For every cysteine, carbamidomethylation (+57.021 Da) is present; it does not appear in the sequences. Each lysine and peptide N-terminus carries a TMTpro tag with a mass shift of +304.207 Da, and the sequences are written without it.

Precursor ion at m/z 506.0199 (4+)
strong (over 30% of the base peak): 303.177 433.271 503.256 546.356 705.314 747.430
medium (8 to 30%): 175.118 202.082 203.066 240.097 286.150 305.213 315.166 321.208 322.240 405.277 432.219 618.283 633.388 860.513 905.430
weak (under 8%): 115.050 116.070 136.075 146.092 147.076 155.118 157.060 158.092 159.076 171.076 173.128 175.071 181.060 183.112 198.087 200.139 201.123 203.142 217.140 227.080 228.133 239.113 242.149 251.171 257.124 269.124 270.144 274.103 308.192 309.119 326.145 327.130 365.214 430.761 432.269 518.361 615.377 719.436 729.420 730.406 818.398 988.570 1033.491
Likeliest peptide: QISNLQQSISDAEQR, probability 99%
Matched intensity: 80%
Bond coverage: 14 of 14
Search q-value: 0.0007
Order not fixed by the main ion series: none
Peak assignments: 175.12: y1; 303.18: y2; 432.22: y3; 503.26: y4; 618.28: y5; 705.31: y6; 818.40: y7; 905.43: y8; 1033.49: y9; 433.27: b1; 546.36: b2; 633.39: b3; 747.43: b4; 860.51: b5; 988.57: b6; 158.09: y1-NH3; 286.15: y2-NH3; 615.38: b3-H2O; 729.42: b4-H2O; 730.41: b4-NH3; 405.28: a1; 518.36: a2; 719.44: a4; 173.13: int. IS-CO; 175.07: int. SD-CO; 183.11: int. IS-H2O; 200.14: int. NL-CO; 201.12: int. IS; 202.08: int. SN; 203.07: int. SD; 228.13: int. NL; 242.15: int. LQ; 257.12: int. QQ; 274.10: int. SDA; 315.17: int. ISN; 305.21: cleaved tag

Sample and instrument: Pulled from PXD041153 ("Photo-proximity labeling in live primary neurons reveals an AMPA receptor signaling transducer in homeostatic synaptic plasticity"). Sample from Rattus norvegicus. Photo-proximity labeling with antibody-conjugated flavin photocatalysts was used in live primary rat neurons to biotinylate and recover proteins near the GluA1 subunit of AMPA receptors. Enriched proteins were quantified by TMT multiplexed proteomics to find interactors, leading to a calcium sensor involved in homeostatic plasticity. Sample details: material: primary neurons. The proteins underwent trypsin digestion. The spectra were recorded on Orbitrap Exploris 480. Peaks come from MaxQuant's processed lists, in which most multiply charged fragments are given as 1+.